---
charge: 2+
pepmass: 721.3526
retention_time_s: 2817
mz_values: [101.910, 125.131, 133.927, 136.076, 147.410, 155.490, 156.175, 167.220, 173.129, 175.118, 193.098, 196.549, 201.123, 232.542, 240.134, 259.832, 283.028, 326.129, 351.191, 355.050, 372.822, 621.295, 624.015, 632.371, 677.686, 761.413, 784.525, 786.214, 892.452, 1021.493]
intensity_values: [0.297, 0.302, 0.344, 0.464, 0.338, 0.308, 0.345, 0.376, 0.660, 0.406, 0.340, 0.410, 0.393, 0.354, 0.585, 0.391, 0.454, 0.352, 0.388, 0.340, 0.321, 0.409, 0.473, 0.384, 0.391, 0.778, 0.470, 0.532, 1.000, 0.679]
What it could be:
1) LSGYEMEESIKR (very strong)
Modified residues: none; Calculated mass: 1440.6919 Da; Precursor error: -0.9 ppm; Matched intensity: 43%; Backbone bonds with an ion: 6 of 11; Taxon: Sparus aurata; Measured neutral mass: 1440.691 Da; Stretches of unproven order: L1-S2, G3-Y4, E8-K11
Fragment assignments:
136.08 → imm. Y
173.13 → a2
175.12 → y1
201.12 → b2
240.13 → b3-H2O
621.30 → y10(2+)
632.37 → y5
761.41 → y6
892.45 → y7
1021.49 → y8

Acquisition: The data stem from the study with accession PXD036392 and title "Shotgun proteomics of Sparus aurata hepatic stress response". Biological source: Sparus aurata. Sample conditions: material: liver; trial: hypoxia; time: 48 h. The proteins were cleaved with trypsin. Data were collected on Q Exactive.